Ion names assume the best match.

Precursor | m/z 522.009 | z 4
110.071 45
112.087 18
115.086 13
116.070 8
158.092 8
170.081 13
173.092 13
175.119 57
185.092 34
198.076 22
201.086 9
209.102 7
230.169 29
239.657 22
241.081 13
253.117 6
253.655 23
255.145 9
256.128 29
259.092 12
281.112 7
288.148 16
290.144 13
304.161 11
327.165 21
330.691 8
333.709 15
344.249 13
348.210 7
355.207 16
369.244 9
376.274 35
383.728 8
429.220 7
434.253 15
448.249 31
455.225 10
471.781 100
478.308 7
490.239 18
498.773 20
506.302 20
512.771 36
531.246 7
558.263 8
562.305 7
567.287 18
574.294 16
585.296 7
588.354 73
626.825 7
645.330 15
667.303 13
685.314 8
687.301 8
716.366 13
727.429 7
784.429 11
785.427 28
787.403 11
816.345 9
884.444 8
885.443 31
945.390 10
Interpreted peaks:
175.12 → y1
290.14 → y2
288.15 → y4++
531.25 → y8++
348.21 → b4++
383.73 → b5++
448.25 → b6++
512.77 → b7++
562.31 → b8++
626.83 → b9++
158.09 → y1-NH3
429.22 → y3-NH3
558.26 → y4-NH3
687.30 → y5-NH3
816.35 → y6-NH3
945.39 → y7-NH3
506.30 → b2-NH3
253.66 → b2-NH3++
110.07 → imm H
112.09 → imm R-NH3
230.17 → intact tag
Leading candidate: [+229.1629]-RHATAEEVEEEERDR
Match confidence: almost certain
Elemental formula: C81[13C]4H138N27[15N]O33
Theoretical neutral mass: 2084.0086 Da
Backbone bonds with an ion: 9 of 14
Protein: Ribosome biogenesis protein BRX1 homolog (BRIX1, Q8TDN6)
Protein's organism: Homo sapiens
Residues the ladder does not order: R1-T4, E12-R13

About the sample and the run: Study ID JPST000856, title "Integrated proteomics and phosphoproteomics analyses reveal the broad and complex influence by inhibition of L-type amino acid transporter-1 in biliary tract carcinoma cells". The sample comes from Homo sapiens. Protease used: trypsin. Run on Q Exactive.